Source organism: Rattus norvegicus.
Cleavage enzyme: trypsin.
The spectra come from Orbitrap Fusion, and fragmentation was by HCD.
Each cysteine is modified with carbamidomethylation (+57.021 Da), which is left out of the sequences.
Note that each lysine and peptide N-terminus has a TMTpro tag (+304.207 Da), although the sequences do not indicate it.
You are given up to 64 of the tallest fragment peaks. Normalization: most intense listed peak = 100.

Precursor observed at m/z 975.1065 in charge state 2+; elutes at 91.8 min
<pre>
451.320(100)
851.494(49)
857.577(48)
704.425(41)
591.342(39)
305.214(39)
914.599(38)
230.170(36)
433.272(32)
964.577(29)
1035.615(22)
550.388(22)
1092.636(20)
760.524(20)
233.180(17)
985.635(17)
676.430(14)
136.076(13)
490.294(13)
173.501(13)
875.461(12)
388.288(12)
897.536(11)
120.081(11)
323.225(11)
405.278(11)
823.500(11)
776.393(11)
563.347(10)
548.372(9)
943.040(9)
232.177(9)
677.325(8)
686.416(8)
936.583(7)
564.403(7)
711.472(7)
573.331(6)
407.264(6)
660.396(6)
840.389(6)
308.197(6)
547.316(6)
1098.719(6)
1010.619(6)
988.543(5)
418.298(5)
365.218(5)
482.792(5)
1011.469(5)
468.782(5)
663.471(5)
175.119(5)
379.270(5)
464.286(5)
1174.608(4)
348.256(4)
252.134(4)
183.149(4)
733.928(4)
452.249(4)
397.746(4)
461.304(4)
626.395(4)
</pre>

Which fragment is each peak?
120.08 -> immonium F; 252.13 -> internal-GPP; 305.21 -> intact tag; 308.20 -> internal-PPL; 365.22 -> internal-GPPL; 405.28 -> a1; 407.26 -> internal-PPLV; 433.27 -> b1; 451.32 -> y1; 490.29 -> b2; 550.39 -> y2; 563.35 -> a3; 573.33 -> b3-18; 591.34 -> b3; 663.47 -> y3; 676.43 -> a4; 686.42 -> b4-18; 704.43 -> b4; 760.52 -> y4; 823.50 -> a5; 851.49 -> b5; 857.58 -> y5; 914.60 -> y6; 936.58 -> a6; 964.58 -> b6; 985.64 -> y7; 1035.62 -> b7; 1092.64 -> b8; 1098.72 -> y8

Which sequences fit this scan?
QGTIFLAGPPLVK
Match confidence: 99%

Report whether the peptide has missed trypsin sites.
Zero.

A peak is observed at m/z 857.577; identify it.
m/z: 857.577 | Ion: y5 | Description: the last 5 residues (PPLVK), charge 1+

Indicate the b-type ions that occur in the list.
b1, b2, b3, b4, b5, b6, b7 and b8.

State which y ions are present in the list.
y1, y2, y3, y4, y5, y6, y7 and y8.